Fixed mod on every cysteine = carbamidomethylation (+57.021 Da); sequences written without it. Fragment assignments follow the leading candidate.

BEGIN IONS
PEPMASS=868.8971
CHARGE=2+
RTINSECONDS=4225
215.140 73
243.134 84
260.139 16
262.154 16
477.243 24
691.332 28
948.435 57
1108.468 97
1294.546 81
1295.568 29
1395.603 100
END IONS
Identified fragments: y11 = 1395.603, y9 = 1108.468, b2 = 243.134, y10 = 1294.546, a2 = 215.140, y8 = 948.435, y6 = 691.332, y4 = 477.243, y2 = 262.154
Proposed sequence: ELVTWCQEDVTNSR
Chance of being right: 99%
PTMs: only the fixed ones | Formula: C72H113N21O27S | Calculated mass: 1735.7835 Da | Matched intensity: 93% | Bond coverage: 8 of 13 | Source protein: Uncharacterized protein (THAPSDRAFT_6203, B8C5V5) | Residues: 222-235 | Neutral mass: 1735.780 Da | Order not shown by the fragments: E1-L2, Q7-E8, D9-V10, T11-N12, S13-R14

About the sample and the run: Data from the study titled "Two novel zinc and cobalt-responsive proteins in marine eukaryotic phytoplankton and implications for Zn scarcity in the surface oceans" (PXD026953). The sample: organism: Thalassiosira pseudonana; strain: CCMP1335; material: whole cells; treatment: cobalt added (no zinc); time: log phase; medium: EDTA-buffered trace metal seawater medium. The sample was digested using trypsin. MS/MS acquired on Q Exactive.